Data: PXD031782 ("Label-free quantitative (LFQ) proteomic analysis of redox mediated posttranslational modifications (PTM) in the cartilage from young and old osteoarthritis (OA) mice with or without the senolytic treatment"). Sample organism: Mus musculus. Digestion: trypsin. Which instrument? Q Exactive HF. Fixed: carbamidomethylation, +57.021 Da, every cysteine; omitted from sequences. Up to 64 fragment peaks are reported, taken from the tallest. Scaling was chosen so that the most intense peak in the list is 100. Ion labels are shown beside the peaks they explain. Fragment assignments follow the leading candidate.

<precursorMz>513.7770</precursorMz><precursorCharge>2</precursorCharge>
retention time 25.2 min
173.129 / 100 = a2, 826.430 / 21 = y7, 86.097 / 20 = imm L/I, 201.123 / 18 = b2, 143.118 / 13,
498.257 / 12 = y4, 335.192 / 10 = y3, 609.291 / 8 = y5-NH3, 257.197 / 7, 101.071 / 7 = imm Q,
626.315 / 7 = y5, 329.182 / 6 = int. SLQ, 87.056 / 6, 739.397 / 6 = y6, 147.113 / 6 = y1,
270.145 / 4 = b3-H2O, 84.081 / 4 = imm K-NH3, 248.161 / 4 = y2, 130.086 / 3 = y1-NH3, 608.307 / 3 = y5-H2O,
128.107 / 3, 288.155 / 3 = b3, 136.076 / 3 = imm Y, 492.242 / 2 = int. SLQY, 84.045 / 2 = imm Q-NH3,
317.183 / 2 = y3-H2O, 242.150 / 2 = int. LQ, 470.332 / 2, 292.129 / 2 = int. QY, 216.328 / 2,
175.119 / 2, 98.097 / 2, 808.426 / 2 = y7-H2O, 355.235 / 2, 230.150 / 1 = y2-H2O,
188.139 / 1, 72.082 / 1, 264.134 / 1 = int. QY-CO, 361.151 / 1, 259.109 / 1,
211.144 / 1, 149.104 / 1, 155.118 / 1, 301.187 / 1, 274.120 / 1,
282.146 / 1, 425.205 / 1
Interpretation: SLSLQYSTK (firm, 99%)
PTMs: none | Elemental formula: C45H75N11O16 | Theoretical neutral mass: 1025.5393 Da | Mass error: +0.1 ppm | Matched intensity: 84% | Bonds covered: 7 of 8 | From protein: Titin (Ttn, A2ASS6) | Position in protein: 21724-21732 | Species: Mus musculus